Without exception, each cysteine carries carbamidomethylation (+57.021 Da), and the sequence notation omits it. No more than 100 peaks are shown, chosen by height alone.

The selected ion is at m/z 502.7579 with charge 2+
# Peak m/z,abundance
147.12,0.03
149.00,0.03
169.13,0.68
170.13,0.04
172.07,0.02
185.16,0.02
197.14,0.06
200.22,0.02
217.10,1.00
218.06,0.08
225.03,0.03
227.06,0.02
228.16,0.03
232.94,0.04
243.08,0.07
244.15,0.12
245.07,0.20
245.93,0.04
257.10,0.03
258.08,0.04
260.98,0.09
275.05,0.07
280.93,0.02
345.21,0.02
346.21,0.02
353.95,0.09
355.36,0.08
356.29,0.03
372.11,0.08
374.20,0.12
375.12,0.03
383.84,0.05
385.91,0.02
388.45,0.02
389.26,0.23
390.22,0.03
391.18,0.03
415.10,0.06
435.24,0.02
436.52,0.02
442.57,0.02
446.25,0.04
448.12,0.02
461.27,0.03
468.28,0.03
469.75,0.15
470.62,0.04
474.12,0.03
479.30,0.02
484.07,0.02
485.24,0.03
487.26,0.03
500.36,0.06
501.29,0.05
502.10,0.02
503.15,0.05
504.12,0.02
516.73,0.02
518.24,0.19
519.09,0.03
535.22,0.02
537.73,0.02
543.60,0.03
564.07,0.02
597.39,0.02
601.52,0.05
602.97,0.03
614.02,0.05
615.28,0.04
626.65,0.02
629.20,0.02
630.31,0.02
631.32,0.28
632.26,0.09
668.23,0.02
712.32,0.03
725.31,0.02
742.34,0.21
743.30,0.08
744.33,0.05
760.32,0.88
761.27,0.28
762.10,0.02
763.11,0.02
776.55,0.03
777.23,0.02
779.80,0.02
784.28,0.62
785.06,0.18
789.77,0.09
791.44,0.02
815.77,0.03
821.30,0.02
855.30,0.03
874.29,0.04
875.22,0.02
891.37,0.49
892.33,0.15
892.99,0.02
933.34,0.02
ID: IMEIENQK
Confidence in the match: 99%
Molecular formula: C42H73N11O15S
Calculated mass: 1003.5008 Da
Explained intensity: 50%
Bond coverage: 6 of 7
Protein match: Ribose-5-phosphate isomerase B (rpiB, D6GS78)
Protein positions: 140-147
Order taken from the database: N6-Q7
Peak identities:
mz,ion
147.12,y1
389.26,y3
518.24,y4
631.32,y5
760.32,y6
891.37,y7
245.07,b2
374.20,b3
487.26,b4
257.10,y2-18
258.08,y2-17
742.34,y6-18
712.32,b6-18
217.10,a2
375.12,b3 isotope
390.22,y3 isotope
519.09,y4 isotope
632.26,y5 isotope
761.27,y6 isotope
892.33,y7 isotope

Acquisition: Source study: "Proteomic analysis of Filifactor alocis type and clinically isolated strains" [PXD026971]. The origin of the sample is Filifactor alocis. For digestion, trypsin was used. Fragmentation: HCD; instrument: Orbitrap Fusion. Fragments were measured at unit resolution, so match them within 0.5 m/z.